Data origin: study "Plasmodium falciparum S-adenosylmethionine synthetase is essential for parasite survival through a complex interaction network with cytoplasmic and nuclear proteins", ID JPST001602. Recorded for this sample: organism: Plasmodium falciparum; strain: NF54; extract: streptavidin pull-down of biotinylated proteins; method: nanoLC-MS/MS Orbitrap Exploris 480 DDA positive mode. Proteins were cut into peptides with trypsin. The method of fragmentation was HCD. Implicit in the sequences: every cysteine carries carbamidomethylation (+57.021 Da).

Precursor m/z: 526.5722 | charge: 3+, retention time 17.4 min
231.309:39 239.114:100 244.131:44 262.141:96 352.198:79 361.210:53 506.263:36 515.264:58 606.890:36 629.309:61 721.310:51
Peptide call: HTLYNNNNDMVDK - confident
Modified residues: none
Formula: C65H100N20O24S
Calculated mass: 1576.6940 Da
Precursor error: +0.5 ppm
Bond coverage: 7 of 12
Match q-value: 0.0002
Peak annotations:
239.114 b2
262.141 y2
352.198 b3
629.309 b5
515.264 b4
361.210 y3
721.310 y6
244.131 y2-H2O